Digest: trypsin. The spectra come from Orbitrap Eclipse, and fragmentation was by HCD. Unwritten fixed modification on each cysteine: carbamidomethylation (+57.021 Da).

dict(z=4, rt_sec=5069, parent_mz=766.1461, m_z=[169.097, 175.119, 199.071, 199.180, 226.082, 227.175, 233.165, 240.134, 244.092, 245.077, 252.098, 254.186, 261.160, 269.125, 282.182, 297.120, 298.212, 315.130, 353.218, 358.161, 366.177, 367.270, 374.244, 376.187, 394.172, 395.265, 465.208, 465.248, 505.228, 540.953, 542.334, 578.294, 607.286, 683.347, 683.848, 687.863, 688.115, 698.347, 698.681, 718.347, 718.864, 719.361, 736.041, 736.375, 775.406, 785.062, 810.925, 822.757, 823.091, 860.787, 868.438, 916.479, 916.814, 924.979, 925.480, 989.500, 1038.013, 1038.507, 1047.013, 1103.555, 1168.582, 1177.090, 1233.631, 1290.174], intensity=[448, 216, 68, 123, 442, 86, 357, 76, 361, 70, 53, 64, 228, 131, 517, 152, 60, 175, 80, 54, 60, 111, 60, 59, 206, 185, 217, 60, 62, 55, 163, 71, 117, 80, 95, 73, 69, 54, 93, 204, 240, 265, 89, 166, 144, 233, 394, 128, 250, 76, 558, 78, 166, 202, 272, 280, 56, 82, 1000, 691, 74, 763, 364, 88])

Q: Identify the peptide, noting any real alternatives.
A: ENAPAIIFIDEIDAIATKRFDAQTGADR - 99%

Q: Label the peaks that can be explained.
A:
internal-AP 169.10
y1 175.12
internal-II-CO 199.18
b2-H2O 226.08
internal-II 227.18
internal-IF-CO 233.17
internal-APA 240.13
b2 244.09
internal-DE 245.08
internal-IF 261.16
internal-PAI 282.18
b3-H2O 297.12
internal-AII 298.21
b3 315.13
internal-APAI 353.22
internal-IDE 358.16
internal-IIF 374.24
internal-FID 376.19
b4-H2O 394.17
internal-PAII 395.27
b5-H2O 465.21
internal-FIDE 505.23
y15³⁺ 540.95
internal-PAIIF 542.33
b6-H2O 578.29
y12²⁺ 683.35
y12²⁺+i 683.85
y19³⁺ 698.35
y19³⁺+i 698.68
y7 718.35
y13²⁺ 718.86
y13²⁺+i 719.36
y20³⁺ 736.04
y20³⁺+i 736.38
y14²⁺ 775.41
y21³⁺ 785.06
y15²⁺ 810.93
y22³⁺ 822.76
y22³⁺+i 823.09
y16²⁺ 868.44
y25³⁺ 916.48
y25³⁺+i 916.81
y17²⁺ 924.98
y17²⁺+i 925.48
y18²⁺ 989.50
y19-H2O²⁺ 1038.01
y19-NH3²⁺ 1038.51
y19²⁺ 1047.01
y20²⁺ 1103.56
y21-NH3²⁺ 1168.58
y21²⁺ 1177.09
y22²⁺ 1233.63
y23²⁺ 1290.17

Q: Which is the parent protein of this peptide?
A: 26S proteasome regulatory subunit 6B (CG16916, E1UIA5), residues 251 to 278 (not unique: other genes encoding it, 1).